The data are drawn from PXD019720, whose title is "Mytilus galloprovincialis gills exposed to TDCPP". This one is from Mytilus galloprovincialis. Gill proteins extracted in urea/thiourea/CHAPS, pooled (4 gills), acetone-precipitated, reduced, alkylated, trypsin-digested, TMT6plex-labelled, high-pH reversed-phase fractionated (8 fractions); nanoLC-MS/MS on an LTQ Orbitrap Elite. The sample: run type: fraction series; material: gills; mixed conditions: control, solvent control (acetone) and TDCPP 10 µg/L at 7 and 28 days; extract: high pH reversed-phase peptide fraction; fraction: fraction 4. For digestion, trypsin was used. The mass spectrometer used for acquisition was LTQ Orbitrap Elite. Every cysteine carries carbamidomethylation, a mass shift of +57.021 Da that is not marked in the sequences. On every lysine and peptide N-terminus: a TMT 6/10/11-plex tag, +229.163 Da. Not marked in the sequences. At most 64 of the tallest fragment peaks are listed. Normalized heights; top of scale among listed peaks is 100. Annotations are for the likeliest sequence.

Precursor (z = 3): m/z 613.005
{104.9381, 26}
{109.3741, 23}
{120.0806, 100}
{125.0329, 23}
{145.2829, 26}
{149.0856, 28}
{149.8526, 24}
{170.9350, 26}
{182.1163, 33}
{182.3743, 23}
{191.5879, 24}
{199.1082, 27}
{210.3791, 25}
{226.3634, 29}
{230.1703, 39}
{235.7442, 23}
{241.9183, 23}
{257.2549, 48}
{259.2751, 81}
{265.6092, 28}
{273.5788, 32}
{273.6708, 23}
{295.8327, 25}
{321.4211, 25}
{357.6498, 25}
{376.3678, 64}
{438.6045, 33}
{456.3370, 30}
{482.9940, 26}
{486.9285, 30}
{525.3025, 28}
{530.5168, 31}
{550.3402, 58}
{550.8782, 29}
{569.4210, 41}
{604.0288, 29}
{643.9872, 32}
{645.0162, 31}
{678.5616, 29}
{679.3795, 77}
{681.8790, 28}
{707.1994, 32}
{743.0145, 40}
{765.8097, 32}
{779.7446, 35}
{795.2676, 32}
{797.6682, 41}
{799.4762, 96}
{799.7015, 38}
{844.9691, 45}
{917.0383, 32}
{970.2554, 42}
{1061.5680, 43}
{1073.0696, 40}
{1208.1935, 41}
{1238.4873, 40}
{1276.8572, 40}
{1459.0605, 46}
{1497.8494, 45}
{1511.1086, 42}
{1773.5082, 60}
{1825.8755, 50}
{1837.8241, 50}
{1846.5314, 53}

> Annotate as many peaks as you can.
- 550.3402: y3 +SSK
- 679.3795: y4 +E
- 456.3370: b2 +LL
- 569.4210: b3 +L
- 799.4762: b5 +DD
- 1061.5680: b7 +FD
- 120.0806: imm F
- 230.1703: cleaved tag

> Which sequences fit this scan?
LLLDDFDPESSK [99%]

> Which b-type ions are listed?
b2, b3, b5 and b7.

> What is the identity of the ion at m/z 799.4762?
The annotation at m/z 799.4762 is b5, which stands for the first 5 residues (LLLDD), charge 1+.

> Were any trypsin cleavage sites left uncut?
There are none.